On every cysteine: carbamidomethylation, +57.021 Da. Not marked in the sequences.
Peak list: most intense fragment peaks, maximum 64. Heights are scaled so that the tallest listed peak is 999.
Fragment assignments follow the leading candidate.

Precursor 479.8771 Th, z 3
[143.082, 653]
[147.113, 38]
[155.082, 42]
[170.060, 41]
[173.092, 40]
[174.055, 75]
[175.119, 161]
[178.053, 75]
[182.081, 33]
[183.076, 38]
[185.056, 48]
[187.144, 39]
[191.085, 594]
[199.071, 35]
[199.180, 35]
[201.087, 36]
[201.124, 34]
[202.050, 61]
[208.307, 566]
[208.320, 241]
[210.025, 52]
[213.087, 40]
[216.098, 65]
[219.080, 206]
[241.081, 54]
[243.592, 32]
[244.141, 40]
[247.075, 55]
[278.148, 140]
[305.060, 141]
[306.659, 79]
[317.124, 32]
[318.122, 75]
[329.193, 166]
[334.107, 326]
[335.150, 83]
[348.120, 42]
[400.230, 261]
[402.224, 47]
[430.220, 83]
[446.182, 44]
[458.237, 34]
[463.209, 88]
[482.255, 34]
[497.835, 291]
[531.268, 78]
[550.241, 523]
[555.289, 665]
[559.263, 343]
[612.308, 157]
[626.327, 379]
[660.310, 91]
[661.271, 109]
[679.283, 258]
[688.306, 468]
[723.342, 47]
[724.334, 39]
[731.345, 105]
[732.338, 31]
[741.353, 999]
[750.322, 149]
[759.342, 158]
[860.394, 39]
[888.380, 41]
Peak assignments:
| m/z | ion |
|---|---|
| 175.119 | y1 |
| 244.141 | b2 |
| 318.122 | y2-NH3 |
| 335.150 | y2 |
| 402.224 | a3 |
| 430.220 | b3 |
| 446.182 | y3-NH3 |
| 463.209 | y3 |
| 531.268 | a4 |
| 550.241 | y4 |
| 559.263 | b4 |
| 660.310 | a5 |
| 661.271 | y5-H2O |
| 679.283 | y5 |
| 688.306 | b5 |
| 731.345 | a6 |
| 750.322 | y6 |
| 759.342 | b6 |
| 860.394 | a7 |
| 888.380 | b7 |
Assignment: RSWEEAESQCR
Estimated probability: 99%
Modified residues: only the fixed ones
Molecular formula: C57H88N20O22S
Calculated mass: 1436.6103 Da
Mass error: -0.6 ppm
Matched intensity: 30%
Backbone bonds with an ion: 9 of 10
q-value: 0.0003
From protein: Brevican core protein (Bcan, Q61361)
Position in protein: 683-693
Residues the ladder does not order: R1-S2

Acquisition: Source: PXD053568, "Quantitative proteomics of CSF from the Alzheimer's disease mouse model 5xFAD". The sample was prepared from Mus musculus. Recorded for this sample: material: cerebrospinal fluid. The protein sample was treated with trypsin for digestion. Mass spectrometer: Q Exactive HF. Fragmentation method: HCD.